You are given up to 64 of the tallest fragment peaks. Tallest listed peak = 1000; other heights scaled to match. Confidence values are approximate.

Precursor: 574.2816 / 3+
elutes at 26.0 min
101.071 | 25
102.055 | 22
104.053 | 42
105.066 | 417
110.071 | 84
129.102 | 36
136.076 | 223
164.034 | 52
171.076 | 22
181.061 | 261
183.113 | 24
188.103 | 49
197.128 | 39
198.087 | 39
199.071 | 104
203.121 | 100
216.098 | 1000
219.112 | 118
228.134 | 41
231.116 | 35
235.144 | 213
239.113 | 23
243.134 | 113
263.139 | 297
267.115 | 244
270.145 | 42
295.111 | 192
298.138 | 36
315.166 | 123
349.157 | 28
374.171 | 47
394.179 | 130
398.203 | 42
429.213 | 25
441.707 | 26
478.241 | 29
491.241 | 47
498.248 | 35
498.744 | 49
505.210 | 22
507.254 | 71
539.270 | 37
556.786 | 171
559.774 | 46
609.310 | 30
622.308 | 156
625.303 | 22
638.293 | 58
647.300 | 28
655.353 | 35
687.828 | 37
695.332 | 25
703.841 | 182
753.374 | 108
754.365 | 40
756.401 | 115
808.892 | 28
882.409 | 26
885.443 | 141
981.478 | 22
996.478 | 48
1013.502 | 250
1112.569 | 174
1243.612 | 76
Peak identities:
m/z 398.203: y3
m/z 655.353: y5
m/z 756.401: y6
m/z 885.443: y7
m/z 1013.502: y8
m/z 507.254: y8^2
m/z 1112.569: y9
m/z 556.786: y9^2
m/z 1243.612: y10
m/z 622.308: y10^2
m/z 703.841: y11^2
m/z 753.374: y12^2
m/z 216.098: b2
m/z 315.166: b3
m/z 243.134: y2-H2O
m/z 996.478: y8-NH3
m/z 498.248: y8-H2O^2
m/z 498.744: y8-NH3^2
m/z 695.332: y11-NH3^2
m/z 808.892: y13-NH3^2
m/z 198.087: b2-H2O
m/z 199.071: b2-NH3
m/z 298.138: b3-NH3
m/z 188.103: a2
m/z 203.121: int MV-CO
m/z 228.134: int QV
m/z 231.116: int MV
m/z 235.144: int VY-CO
m/z 239.113: int TH
m/z 263.139: int VY
m/z 267.115: int YM-CO
m/z 295.111: int YM
m/z 394.179: int VYM
m/z 101.071: imm Q
m/z 102.055: imm E
m/z 104.053: imm M
m/z 110.071: imm H
m/z 136.076: imm Y
First choice: SQVYMVQETRTHEI
Posterior probability: 99%
Formula: C73H117N21O25S
Calculated mass: 1719.8250 Da
Backbone bonds with an ion: 9 of 13
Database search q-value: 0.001
Source protein: Paramyosin, long form (LOC103508718, A0A3Q0IRX6)
Observed mass: 1719.823 Da
Order not shown by the fragments: S1-Q2, R10-T11, H12-I14

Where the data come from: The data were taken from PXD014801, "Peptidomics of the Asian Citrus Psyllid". The material is from Diaphorina citri. The study develops methods to extract endogenous peptides from the Asian citrus psyllid, the insect vector of the bacteria causing Huanglongbing, and describes its native peptidome with a focus on candidate neuropeptides. Phenol, chloroform/methanol and TCA/acetone extraction methods were compared. The workflow contained no protease digestion step. MS instrument: Orbitrap Fusion Lumos.